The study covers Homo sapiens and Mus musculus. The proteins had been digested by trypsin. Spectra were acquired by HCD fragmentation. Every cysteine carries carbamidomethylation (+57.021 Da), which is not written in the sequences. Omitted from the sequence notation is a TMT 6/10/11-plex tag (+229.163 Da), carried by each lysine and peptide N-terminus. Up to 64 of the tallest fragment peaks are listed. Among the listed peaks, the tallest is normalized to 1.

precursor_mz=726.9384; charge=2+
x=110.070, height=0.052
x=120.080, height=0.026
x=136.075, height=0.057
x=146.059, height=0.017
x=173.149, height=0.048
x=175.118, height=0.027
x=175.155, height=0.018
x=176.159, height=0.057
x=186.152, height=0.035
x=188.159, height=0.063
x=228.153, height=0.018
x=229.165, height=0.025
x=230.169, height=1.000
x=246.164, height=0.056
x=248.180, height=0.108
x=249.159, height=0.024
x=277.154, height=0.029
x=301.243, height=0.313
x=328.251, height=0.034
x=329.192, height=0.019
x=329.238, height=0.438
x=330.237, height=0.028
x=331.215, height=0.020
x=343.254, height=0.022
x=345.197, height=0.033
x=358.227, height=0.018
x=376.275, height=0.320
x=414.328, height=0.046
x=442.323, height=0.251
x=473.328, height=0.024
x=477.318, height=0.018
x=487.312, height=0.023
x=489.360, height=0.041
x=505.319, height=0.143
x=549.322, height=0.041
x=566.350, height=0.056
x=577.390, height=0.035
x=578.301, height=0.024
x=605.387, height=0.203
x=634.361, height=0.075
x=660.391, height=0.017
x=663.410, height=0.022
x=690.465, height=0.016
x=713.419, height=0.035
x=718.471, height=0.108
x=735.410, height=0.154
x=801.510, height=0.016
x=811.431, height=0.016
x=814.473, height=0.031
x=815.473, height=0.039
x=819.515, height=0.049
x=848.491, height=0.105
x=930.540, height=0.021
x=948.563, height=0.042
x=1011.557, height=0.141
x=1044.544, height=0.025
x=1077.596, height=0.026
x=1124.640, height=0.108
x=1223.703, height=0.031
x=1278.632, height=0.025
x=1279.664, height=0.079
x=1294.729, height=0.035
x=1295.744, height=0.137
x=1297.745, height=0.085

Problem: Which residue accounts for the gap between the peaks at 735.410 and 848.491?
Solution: With a residue mass of 113.084, leucine or isoleucine (L/I) matches the gap of 113.081.

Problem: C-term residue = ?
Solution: K, that is, lysine.

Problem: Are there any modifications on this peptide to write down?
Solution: No reportable modification.

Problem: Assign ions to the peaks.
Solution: 376.275 y1+ +K; 505.319 y2+ +E; 634.361 y3+ +E; 735.410 y4+ +T; 848.491 y5+ +L; 1011.557 y6+ +Y; 1124.640 y7+ +I; 329.238 b1+ +V; 442.323 b2+ +I; 605.387 b3+ +Y; 718.471 b4+ +L; 819.515 b5+ +T; 948.563 b6+ +E; 1077.596 b7+ +E; 487.312 y2-H2O+; 801.510 b5-H2O+; 301.243 a1+; 414.328 a2+; 577.390 a3+; 249.159 internal-IY-CO; 277.154 internal-IY; 136.075 imm Y; 230.169 tag ion

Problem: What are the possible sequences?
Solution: VIYLTEEK - high, 99%

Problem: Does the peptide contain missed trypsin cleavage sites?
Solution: Zero.

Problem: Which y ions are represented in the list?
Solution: y1, y2, y3, y4, y5, y6 and y7.

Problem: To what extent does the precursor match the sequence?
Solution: We calculate m/z 726.9393, so the error is -1.3 ppm.

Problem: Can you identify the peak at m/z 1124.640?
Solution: m/z 1124.640 represents y7+, namely the last 7 residues (IYLTEEK), charge 1+.